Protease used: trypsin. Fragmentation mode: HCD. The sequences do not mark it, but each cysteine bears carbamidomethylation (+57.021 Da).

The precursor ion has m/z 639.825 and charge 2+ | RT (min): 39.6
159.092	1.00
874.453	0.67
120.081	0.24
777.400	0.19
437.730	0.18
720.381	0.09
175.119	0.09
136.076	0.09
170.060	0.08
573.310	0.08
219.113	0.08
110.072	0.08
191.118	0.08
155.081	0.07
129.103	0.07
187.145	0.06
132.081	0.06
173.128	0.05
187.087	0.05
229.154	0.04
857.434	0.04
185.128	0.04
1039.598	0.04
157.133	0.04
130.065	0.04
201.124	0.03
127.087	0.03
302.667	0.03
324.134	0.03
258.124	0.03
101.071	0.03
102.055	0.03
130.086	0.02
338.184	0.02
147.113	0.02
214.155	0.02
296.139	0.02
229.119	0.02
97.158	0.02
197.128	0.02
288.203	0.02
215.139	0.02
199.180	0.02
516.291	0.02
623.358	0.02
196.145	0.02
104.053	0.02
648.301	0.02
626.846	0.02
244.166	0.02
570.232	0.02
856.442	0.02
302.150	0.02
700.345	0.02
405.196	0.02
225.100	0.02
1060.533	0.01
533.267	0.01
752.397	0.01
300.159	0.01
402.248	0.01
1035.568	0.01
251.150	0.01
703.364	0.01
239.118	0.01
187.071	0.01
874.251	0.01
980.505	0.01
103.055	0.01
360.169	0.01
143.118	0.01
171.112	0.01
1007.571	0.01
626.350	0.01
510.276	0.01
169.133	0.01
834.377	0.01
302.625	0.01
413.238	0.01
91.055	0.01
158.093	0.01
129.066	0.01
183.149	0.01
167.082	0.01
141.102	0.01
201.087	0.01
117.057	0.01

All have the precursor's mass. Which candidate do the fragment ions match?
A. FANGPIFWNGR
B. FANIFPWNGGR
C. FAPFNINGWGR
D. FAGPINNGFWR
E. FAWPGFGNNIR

E; FAWPGFGNNIR.

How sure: near certain
Ion assignments: [(159.092, "imm(W)"), (874.453, "y8"), (120.081, "imm(F)"), (777.400, "y7"), (437.730, "y8 2+"), (720.381, "y6"), (175.119, "y1"), (573.310, "y5"), (219.113, "b2"), (191.118, "a2"), (155.081, "PG internal"), (857.434, "y8-NH3"), (127.087, "PG-CO internal"), (258.124, "AW internal"), (288.203, "y2"), (516.291, "y4"), (302.150, "PGF internal"), (405.196, "b3"), (1060.533, "y9"), (402.248, "y3"), (158.093, "y1-NH3")]